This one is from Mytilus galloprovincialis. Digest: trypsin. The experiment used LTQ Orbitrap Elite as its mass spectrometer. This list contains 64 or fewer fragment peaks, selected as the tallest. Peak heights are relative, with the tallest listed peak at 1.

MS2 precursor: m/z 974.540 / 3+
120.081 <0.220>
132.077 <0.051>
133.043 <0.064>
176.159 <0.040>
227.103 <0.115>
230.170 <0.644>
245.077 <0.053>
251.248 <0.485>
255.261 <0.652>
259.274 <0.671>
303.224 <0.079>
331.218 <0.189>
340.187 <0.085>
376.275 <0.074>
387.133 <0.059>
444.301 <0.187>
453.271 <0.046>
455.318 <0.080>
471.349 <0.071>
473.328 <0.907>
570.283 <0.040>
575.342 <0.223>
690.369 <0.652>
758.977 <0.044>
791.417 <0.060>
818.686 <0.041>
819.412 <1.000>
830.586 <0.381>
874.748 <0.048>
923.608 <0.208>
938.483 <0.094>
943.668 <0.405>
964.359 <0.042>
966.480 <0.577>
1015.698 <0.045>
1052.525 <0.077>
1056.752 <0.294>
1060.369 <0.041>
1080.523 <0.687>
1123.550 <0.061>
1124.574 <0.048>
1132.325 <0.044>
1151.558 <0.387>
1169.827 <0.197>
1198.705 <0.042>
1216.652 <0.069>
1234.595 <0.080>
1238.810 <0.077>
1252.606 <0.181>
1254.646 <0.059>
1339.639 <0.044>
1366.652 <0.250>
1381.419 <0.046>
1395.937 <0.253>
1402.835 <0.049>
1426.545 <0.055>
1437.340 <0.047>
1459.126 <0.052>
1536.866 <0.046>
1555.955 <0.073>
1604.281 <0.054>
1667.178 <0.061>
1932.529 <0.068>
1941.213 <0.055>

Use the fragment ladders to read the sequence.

The uncharged mass of the precursor at m/z 974.540 (3+) is 2920.598 Da.

Here is the y series, read from the C-terminus and starting from water plus a proton (19.018):
y1 376.275: +357.257 = K(+229.16)
y2 473.328: +97.053 = P
y3 830.586: +357.258 = K(+229.16)
y4 943.668: +113.082 = L/I
y5 1056.752: +113.084 = L/I
y6 1169.827: +113.075 = L/I
y8 1395.937: +226.110 = a gap that could be E + P
y9 1555.955: +160.018 = C(+57.02)
Intact peptide (MH+) less the final y ion: 1365.65 = an unresolved gap

b ladder (N-terminus first), start = proton (1.007):
b1 331.218: +330.211 = T with the terminal +229.16
b2 444.301: +113.083 = L/I
b3 575.342: +131.041 = M
b4 690.369: +115.027 = D
b5 819.412: +129.043 = E
b6 966.480: +147.068 = F
b7 1080.523: +114.043 = N
b8 1151.558: +71.035 = A
b9 1252.606: +101.048 = T
b10 1366.652: +114.046 = N

Partial sequence: [+229.1629]-TLMDEFNATNC[+57.0215](226.110 Da)LLLK[+229.1629]PK[+229.1629]. L = Leu or Ile.

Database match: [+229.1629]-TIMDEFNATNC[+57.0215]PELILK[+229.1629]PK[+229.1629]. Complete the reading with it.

226.110 Da is PE, whose residues add up to 226.095.
The peptide's calculated mass is 2920.601 Da.

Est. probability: 0.99
Fragment matches: 376.275 y1; 473.328 y2; 830.586 y3; 943.668 y4; 1056.752 y5; 1169.827 y6; 1395.937 y8; 1555.955 y9; 331.218 b1; 444.301 b2; 575.342 b3; 690.369 b4; 819.412 b5; 966.480 b6; 1080.523 b7; 1151.558 b8; 1252.606 b9; 1366.652 b10; 455.318 y2-H2O; 1234.595 b9-H2O; 303.224 a1; 791.417 a5; 938.483 a6; 1052.525 a7; 227.103 PE internal; 245.077 DE internal; 340.187 PEL internal; 387.133 C[+57.0215]PE internal; 453.271 PELI internal; 471.349 LK[+229.1629] internal; 923.608 PELILK[+229.1629] internal; 120.081 F immonium; 133.043 C(cam) immonium; 230.170 whole tag